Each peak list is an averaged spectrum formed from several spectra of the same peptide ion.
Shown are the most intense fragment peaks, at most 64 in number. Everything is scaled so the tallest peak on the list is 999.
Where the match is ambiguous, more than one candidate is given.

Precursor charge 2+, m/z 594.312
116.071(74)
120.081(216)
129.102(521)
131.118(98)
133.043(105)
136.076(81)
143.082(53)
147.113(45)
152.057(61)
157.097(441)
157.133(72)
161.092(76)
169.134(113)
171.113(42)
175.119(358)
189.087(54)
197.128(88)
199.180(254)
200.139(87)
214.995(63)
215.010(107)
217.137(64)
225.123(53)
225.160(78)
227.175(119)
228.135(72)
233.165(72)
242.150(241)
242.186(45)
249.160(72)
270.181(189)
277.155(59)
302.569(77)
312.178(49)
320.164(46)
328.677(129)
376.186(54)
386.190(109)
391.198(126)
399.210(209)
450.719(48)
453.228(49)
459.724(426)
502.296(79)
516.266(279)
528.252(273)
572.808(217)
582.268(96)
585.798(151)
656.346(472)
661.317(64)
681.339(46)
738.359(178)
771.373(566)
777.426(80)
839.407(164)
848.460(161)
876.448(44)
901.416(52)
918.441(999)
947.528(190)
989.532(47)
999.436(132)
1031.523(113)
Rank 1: (carb)-LIFDKESHR
Est. probability: 0.99
Calculated mass: 1186.6095 Da | Explained intensity: 62% | Cleavages seen: 8 of 8 | Protein's organism: Escherichia coli
Peak annotations:
120.081,imm. F
129.102,a1
157.097,b1
175.119,y1
242.186,a2
270.181,b2
312.178,y2
320.164,y5-NH3++
328.677,y5++
376.186,int. IFD
386.190,y6++
391.198,int. FDK
399.210,y3
450.719,y7-H2O++
459.724,y7++
516.266,y8++
528.252,y4
585.798,p-NH3++
656.346,y5
771.373,y6
848.460,a7
876.448,b7
901.416,y7-NH3
918.441,y7
1031.523,y8

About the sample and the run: The biological material was derived from Escherichia coli. Precursors were fragmented using HCD.